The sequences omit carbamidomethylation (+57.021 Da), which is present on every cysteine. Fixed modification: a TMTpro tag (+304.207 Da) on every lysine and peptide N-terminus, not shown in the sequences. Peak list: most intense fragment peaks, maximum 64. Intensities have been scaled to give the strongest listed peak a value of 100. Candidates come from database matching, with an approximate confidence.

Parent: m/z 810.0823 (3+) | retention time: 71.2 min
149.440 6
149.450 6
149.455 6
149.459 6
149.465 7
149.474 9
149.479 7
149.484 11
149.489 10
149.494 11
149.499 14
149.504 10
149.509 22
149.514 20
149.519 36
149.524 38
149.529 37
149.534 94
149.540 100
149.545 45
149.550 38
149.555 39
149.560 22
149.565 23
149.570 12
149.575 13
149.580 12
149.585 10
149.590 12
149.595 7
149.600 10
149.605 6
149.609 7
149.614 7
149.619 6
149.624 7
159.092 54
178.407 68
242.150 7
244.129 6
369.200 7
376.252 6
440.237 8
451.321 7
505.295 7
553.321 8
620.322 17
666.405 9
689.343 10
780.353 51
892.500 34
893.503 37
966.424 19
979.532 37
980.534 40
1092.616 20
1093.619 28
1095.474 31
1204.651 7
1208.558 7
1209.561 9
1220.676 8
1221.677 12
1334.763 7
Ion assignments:
ion	m/z
immonium W	159.092
y3+	369.200
b1+	376.252
y4+	440.237
b2+	505.295
y5+	553.321
b3+	620.322
y6+	666.405
b4+	780.353
y8+	892.500
y8+ 13C	893.503
b5+	966.424
y9+	979.532
y9+ 13C	980.534
y10+	1092.616
b6+	1095.474
b7+	1208.558
b7+ 13C	1209.561
y11+	1220.676
Proposed peptide: AEDCWELQISPELLAHGR, probability 99%
Elemental formula: C100[13C]7H167N27[15N]2O33S
Calculated monoisotopic mass: 2427.2177 Da
Share of listed intensity explained: 32%
Backbone bonds with an ion: 14 of 17
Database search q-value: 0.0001

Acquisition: The analysed material came from Homo sapiens. The digesting enzyme was trypsin. The fragmentation method was HCD, and the measurements were made on Orbitrap Fusion Lumos.